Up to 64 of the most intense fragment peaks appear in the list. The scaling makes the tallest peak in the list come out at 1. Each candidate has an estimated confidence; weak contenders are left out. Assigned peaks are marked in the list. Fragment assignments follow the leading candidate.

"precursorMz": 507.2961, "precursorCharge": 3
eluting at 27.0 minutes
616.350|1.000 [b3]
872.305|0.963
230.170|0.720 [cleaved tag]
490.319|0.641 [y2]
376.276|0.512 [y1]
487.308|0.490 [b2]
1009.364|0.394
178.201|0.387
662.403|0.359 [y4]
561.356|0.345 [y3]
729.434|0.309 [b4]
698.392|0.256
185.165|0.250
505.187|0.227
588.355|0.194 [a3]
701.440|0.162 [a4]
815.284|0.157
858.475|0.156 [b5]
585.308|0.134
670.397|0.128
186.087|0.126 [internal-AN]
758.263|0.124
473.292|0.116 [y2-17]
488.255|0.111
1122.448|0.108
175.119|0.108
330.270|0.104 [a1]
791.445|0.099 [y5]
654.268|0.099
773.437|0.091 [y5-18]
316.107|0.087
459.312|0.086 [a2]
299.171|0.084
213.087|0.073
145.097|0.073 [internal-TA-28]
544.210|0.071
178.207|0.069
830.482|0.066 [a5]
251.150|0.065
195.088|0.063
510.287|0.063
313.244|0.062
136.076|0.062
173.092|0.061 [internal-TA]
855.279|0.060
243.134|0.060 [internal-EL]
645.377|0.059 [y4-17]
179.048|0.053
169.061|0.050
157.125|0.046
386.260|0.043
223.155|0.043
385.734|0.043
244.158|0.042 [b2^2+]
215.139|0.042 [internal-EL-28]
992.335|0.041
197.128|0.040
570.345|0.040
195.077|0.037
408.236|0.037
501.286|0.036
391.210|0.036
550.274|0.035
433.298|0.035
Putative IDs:
1. K[TMT6plex]EELETANK[TMT6plex] 0.90
Modifications: a TMT 6/10/11-plex tag on K1 and a TMT 6/10/11-plex tag on K9
Chemical formula: C60[13C]8H116N14[15N]2O22
Calculated monoisotopic mass: 1518.8659 Da
Precursor error: +0.4 ppm
Cleavages seen: 7 of 8
Source protein: DNA topoisomerase 2-beta (Top2b, Q64511)
Protein's organism: Mus musculus
Residues whose order the peaks leave open: K1-E2

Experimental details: The biological material was derived from Mus musculus. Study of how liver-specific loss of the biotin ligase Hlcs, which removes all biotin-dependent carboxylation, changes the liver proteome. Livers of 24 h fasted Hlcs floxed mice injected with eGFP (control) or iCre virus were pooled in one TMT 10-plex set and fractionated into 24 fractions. Recorded for this sample: run type: fraction series; material: liver; genotype: Hlcs floxed; time: 24 h fasted; tmt mix: eGFP-injected control and iCre-injected Hlcs liver knockout; fraction: 22. The peptides come from proteins digested with trypsin. The instrument in this experiment was Orbitrap Fusion Lumos; ions were fragmented by HCD.